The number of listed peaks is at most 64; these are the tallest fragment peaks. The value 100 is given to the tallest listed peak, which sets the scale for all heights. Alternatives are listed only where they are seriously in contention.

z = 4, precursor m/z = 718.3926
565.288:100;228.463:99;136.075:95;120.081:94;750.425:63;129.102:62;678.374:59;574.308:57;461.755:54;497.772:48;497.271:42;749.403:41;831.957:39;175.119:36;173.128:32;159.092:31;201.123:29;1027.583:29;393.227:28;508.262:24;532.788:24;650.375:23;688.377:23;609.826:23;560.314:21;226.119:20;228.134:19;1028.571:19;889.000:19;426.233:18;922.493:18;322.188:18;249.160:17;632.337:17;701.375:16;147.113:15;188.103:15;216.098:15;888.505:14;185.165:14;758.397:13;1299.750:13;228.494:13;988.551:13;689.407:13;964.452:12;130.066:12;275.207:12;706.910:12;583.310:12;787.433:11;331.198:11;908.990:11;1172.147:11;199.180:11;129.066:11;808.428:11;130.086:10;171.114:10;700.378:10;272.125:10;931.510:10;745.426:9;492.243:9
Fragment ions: 147.113 = y1 | 275.207 = y2 | 689.407 = y5 | 1027.583 = y8 | 1299.750 = y11 | 650.375 = y11++ | 706.910 = y12++ | 750.425 = y13++ | 831.957 = y14++ | 888.505 = y15++ | 988.551 = y17++ | 216.098 = b2 | 922.493 = b17++ | 129.102 = y1-H2O | 130.086 = y1-NH3 | 964.452 = b9-H2O | 188.103 = a2 | 120.081 = imm(F) | 136.075 = imm(Y) | 159.092 = imm(W) | 889.000 = y15++ isotope
Interpretation: NTFQSGFLSILYSIGSKPLQIWDKK
Estimated probability: 90%
PTMs: none | Chemical formula: C135H208N32O37 | Mass error: +1.2 ppm | Intensity explained: 36% | Backbone bonds with an ion: 11 of 24 | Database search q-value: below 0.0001 | Taxon: Homo sapiens

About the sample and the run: The biological source of the sample is Homo sapiens. Experimental condition: strain: HEK-293T; material: nuclear extract; extract: mNeonGreen-Trap immunoprecipitation. The enzyme used for digestion was trypsin. Precursors were fragmented using HCD; instrument: Orbitrap Exploris 480.